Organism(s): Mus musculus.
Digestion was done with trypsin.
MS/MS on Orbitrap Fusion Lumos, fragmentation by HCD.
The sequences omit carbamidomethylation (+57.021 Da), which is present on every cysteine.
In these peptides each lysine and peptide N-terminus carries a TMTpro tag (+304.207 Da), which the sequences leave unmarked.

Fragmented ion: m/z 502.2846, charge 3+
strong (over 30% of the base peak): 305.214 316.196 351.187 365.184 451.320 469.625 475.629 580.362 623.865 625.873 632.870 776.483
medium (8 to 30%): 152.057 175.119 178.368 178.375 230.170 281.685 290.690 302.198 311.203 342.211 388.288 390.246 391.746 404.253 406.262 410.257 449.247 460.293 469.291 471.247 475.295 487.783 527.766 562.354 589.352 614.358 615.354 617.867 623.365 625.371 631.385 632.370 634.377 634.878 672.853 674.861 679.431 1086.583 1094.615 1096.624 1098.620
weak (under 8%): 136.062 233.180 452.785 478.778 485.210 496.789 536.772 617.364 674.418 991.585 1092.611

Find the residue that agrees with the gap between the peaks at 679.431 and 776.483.
The interval measures 97.052 and matches proline (P), residue mass 97.053.

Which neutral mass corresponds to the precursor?
1503.832 Da, i.e. (m/z − 1.00728) × 3.

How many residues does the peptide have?
Length: 7 residues.

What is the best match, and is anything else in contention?
TRS(+79.97)PVEK
Reliability: 99%

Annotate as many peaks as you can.
451.320: y(1) +K, 580.362: y(2) +E, 679.431: y(3) +V, 776.483: y(4) +P, 406.262: b(1) +T, 281.685: b(2)^2 +R, 365.184: b(3)^2 +S(+79.97), 527.766: b(6)^2 +PVE, 562.354: y(2)-H2O, 631.385: b(3)-H3PO4, 316.196: b(3)-H3PO4^2, 478.778: b(6)-H3PO4^2, 469.625: precursor-H3PO4^3, 305.214: whole tag